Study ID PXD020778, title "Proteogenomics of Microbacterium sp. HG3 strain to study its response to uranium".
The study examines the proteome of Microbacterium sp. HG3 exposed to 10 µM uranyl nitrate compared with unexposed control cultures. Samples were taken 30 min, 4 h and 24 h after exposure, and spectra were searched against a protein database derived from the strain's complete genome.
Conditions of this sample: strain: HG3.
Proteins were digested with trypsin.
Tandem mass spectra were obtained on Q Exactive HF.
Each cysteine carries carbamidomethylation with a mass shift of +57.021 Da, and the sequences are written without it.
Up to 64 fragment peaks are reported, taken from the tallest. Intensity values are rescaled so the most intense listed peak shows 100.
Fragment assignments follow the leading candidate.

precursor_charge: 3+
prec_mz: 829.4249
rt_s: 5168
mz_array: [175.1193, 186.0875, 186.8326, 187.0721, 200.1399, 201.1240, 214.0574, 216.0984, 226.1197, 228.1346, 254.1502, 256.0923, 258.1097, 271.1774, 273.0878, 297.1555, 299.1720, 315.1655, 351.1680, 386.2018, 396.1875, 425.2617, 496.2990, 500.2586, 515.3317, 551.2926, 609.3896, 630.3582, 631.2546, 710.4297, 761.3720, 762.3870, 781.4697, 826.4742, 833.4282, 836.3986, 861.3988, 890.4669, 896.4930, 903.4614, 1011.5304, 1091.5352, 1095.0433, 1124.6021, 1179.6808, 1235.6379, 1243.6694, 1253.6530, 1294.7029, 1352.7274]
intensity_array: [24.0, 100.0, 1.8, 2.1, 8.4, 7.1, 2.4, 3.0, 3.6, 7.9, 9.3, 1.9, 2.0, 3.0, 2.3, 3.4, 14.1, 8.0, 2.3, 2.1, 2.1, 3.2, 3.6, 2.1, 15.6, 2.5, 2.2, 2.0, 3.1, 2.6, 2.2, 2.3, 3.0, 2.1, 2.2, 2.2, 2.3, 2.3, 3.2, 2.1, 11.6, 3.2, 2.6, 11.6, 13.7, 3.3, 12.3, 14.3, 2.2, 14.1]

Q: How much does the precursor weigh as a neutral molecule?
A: Neutral mass: 2485.253 Da; formula: (m/z − 1.00728) × 3.

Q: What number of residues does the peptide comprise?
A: It contains 23 residues.

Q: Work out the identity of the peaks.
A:
  175.12 y1
  186.09 b2
  187.07 internal-GE
  201.12 internal-LS
  216.10 internal-SQ
  258.11 internal-AGE
  271.18 a3
  299.17 b3
  386.20 b4
  425.26 y3
  496.30 y4
  609.39 y5
  710.43 y6
  781.47 y7
  896.49 y8
  1011.53 y9
  1091.54 b21-NH3++
  1124.60 y10
  1235.64 y11-H2O
  1253.65 y11
  1352.73 y12

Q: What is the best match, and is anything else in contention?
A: GQLSYAGESQIVEIDDATLAHLR (99%)

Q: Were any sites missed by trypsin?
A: There are none.